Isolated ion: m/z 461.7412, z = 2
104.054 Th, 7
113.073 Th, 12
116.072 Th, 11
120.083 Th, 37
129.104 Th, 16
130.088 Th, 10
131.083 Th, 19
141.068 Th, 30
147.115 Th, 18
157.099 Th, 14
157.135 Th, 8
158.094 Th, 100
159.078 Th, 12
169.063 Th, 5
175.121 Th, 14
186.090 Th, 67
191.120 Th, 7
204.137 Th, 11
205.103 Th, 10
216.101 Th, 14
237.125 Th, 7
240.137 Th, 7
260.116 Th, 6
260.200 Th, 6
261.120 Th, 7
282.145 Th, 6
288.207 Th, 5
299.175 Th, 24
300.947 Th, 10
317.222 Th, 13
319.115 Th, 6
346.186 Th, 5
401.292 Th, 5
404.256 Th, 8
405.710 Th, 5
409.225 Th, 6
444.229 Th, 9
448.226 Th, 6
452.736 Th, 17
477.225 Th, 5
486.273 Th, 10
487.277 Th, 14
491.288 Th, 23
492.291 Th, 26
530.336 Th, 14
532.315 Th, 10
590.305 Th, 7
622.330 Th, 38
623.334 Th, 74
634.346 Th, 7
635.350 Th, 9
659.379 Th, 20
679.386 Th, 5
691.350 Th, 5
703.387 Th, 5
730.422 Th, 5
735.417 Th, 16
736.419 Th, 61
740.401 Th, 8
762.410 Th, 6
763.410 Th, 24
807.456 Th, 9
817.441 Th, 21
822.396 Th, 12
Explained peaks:
147.12  y1
204.14  y2
317.22  y3
532.32  y5
679.39  y6
129.10  y1-H2O
130.09  y1-NH3
216.10  a2
452.74  precursor-H2O^2+
120.08  imm. F
Call: QDFSQLGK
Conf.: good
Modifications: none | Chemical formula: C40H63N11O14 | Matched intensity: 15% | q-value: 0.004 | Measured neutral mass: 921.468 Da
Apparently also in the isolation window: NAIMSSGIK (2+), giving b2 186.09, y2 260.20, b3 299.18, y4 404.26, y5 491.29, y6 622.33, y7 735.42

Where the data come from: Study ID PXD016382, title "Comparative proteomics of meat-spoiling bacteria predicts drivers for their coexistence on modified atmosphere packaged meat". Proteins were proteolysed with trypsin. Tandem mass spectra were obtained on Q Exactive HF-X by means of HCD fragmentation.